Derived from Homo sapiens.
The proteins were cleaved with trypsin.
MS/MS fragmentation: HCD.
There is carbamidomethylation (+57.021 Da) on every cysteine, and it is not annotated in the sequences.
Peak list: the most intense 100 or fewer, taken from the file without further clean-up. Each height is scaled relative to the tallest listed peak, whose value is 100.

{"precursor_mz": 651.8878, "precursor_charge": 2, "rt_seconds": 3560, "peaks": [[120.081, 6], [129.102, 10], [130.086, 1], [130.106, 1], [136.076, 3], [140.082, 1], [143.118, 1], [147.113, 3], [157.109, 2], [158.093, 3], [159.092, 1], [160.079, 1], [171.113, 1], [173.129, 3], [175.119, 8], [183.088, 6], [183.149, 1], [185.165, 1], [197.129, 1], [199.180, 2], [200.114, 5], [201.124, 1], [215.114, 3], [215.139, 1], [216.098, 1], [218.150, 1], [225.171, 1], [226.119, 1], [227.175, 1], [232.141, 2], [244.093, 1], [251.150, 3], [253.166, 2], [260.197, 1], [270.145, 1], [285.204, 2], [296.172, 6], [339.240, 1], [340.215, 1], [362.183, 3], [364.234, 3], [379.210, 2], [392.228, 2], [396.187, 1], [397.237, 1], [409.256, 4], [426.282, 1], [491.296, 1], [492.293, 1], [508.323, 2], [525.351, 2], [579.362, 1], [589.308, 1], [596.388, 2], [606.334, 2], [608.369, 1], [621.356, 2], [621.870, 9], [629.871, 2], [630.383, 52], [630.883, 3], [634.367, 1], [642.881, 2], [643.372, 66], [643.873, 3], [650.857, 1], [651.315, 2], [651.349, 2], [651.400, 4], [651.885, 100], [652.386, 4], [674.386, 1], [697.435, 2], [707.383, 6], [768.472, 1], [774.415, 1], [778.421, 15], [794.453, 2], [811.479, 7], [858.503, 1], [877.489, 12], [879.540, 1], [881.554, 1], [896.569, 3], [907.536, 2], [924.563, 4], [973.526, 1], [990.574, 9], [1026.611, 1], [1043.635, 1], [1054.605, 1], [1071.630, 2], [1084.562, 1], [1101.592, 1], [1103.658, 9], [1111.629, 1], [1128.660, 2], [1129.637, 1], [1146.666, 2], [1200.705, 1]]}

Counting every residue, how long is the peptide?
A total of 11 residues.

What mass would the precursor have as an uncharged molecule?
Computed: 1301.761 Da. Method: (m/z − 1.00728) × 2.

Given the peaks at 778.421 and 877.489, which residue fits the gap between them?
The gap equals 99.068 and corresponds to valine (V), which has a residue mass of 99.068.

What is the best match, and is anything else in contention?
{"(carb)-RILVATNLFGR": 0.99}

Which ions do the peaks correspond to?
651.885 p++, 643.372 p-NH3++, 778.421 y7, 877.489 y8, 990.574 y9, 1103.658 y10, 175.119 y1, 811.479 b7, 296.172 b2-NH3, 120.081 imm(F), 707.383 y6, 200.114 b1, 924.563 b8, 652.386 p++ isotope, 409.256 b3-NH3, 362.183 y3-NH3, 158.093 y1-NH3, 215.114 y2-NH3, 896.569 a8, 643.873 p-NH3++ isotope, 794.453 b7-NH3, 525.351 b4, 642.881 p-H2O++, 907.536 b8-NH3, 606.334 y5, 157.109 y1-H2O, 596.388 b5, 508.323 b4-NH3, 285.204 a2, 379.210 y3, 199.180 int. IL-CO, 1071.630 b9, 232.141 y2, 697.435 b6, 1128.660 b10, 1054.605 b9-NH3, 492.293 y4, 227.175 int. IL, 1111.629 b10-NH3, 426.282 b3, 589.308 y5-NH3, 1043.635 a9, 340.215 b6-H2O++, 216.098 int. TN, 171.113 int. VA, 143.118 int. VA-CO, 579.362 b5-NH3, 397.237 b7-H2O++

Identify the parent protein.
ATP-dependent RNA helicase DDX39A (DDX39A, O00148), residues 338 to 348 (shared; other genes: 1).

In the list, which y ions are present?
y1, y2, y3, y4, y5, y6, y7, y8, y9 and y10.

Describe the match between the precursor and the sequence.
Against the calculated m/z of 651.8857, the error is +3.3 ppm.

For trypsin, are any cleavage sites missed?
Missed after R1; count 1.